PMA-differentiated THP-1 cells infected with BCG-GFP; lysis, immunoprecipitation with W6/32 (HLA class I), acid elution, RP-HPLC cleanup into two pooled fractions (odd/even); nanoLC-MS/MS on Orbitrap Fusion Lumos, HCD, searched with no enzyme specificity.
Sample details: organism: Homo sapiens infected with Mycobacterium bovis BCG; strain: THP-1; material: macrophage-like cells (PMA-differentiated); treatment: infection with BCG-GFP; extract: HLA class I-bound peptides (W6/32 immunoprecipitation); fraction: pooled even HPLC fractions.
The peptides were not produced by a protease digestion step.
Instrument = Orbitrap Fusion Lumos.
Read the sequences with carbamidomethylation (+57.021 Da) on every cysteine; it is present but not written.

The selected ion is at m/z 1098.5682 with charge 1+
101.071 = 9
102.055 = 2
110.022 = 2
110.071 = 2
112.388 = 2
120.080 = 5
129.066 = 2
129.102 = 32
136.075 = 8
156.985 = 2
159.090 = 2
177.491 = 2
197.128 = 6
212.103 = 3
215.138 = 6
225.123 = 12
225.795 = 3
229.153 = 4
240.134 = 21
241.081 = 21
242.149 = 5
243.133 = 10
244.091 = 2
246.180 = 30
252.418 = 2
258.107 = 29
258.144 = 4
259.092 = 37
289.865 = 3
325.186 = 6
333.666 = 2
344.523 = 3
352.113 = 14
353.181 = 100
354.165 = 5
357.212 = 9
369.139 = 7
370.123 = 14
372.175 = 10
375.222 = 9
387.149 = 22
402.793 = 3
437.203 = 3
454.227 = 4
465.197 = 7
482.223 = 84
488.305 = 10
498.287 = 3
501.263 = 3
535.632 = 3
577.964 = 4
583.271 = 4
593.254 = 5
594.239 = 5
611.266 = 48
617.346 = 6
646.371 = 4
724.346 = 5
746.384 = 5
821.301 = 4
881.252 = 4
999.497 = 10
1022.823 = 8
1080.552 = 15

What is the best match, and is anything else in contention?
[Gln->pyro-Glu]-QLQEELEKV
Conf.: 0.99
Also possible: none found

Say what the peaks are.
y2: 246.18
y3: 375.22
y4: 488.31
y5: 617.35
y6: 746.38
b2: 225.12
b3: 353.18
b4: 482.22
b5: 611.27
b6: 724.35
y3-18: 357.21
b4-17: 465.20
b5-18: 593.25
b5-17: 594.24
a2: 197.13
a3: 325.19
a4: 454.23
a5: 583.27
precursor-18: 1080.55
int. EL-28: 215.14
int. EK-18: 240.13
int. EE-18: 241.08
int. LQ: 242.15
int. EL: 243.13
int. QE: 258.11
int. EK: 258.14
int. EE: 259.09
int. EEL-18: 354.17
int. QEE-18: 369.14
int. EEL: 372.18
int. QEE: 387.15
imm. Q: 101.07
imm. E: 102.06

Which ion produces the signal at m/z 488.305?
m/z 488.305 is due to y4, that is, the last 4 residues (LEKV), charge 1+.